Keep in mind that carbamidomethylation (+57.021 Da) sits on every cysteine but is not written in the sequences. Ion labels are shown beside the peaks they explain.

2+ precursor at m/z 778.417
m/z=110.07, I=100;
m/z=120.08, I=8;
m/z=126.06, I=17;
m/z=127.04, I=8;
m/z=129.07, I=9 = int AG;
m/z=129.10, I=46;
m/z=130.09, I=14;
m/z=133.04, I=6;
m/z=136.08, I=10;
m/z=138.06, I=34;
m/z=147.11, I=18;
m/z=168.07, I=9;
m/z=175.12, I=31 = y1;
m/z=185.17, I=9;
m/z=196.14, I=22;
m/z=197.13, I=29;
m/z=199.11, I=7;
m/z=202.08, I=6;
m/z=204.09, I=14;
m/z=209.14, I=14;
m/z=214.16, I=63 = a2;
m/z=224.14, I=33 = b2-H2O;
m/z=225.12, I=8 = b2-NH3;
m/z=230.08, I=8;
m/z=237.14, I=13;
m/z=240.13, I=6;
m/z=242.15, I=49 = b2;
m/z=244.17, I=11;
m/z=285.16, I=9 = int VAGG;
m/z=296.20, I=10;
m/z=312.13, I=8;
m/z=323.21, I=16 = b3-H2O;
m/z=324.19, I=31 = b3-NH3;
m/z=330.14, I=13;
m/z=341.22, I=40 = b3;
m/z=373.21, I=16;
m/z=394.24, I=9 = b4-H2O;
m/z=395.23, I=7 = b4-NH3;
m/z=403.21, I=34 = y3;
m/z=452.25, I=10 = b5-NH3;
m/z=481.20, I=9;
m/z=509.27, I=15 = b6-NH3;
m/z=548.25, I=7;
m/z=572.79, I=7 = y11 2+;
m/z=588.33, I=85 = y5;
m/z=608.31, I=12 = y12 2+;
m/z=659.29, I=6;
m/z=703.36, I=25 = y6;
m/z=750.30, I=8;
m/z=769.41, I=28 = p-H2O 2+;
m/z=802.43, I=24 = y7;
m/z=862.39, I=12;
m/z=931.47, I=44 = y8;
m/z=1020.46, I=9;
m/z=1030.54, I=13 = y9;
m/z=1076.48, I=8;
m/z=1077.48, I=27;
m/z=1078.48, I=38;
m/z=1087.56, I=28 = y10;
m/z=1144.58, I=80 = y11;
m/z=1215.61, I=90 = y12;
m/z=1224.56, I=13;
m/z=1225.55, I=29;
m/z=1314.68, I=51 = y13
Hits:
- QLVAGGVEVDGKPMR, probability 0.99
Species: Trichuris suis
Precursor neutral mass: 1554.819 Da
Order not fixed by the main ion series: Q1-L2, G11-K12, P13-M14

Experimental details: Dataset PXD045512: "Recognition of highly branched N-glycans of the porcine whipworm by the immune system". Sample origin: Trichuris suis. The study characterises N-glycans of the porcine whipworm Trichuris suis and tests their recognition by lectins, C-reactive protein and infected pig sera using a natural glycan microarray. The deposited LC-MS/MS run is a proteomic identification of a selected SDS-PAGE gel band from worm material. Enzyme used for proteolysis: trypsin. Instrument used: Q Exactive.